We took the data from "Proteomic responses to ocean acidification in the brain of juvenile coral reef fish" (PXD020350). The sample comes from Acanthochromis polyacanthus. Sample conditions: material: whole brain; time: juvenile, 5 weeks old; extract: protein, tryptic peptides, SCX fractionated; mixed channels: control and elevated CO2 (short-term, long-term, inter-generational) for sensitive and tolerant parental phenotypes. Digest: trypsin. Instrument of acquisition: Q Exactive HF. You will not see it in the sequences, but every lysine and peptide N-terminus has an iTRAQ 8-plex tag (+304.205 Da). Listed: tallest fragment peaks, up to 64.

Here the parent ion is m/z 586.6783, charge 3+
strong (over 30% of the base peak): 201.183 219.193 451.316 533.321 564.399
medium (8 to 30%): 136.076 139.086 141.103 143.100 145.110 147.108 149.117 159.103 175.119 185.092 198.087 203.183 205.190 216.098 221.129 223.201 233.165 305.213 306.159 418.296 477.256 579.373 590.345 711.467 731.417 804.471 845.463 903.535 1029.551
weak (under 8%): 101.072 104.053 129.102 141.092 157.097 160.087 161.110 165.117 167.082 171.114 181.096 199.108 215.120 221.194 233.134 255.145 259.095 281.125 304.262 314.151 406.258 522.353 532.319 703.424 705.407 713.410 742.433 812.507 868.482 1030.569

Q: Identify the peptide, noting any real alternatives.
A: LDPTNTTFLK (99%)

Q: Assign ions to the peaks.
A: 451.32 (y1), 564.40 (y2), 711.47 (y3), 812.51 (y4), 418.30 (b1), 533.32 (b2), 731.42 (b4), 845.46 (b5), 713.41 (b4-H2O), 1029.55 (b7-H2O), 703.42 (a4), 305.21 (cleaved tag)

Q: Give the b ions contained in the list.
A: b1, b2, b4 and b5.

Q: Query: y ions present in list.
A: y1, y2, y3 and y4.

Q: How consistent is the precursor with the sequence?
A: Calc. m/z 586.6801, error -3.1 ppm.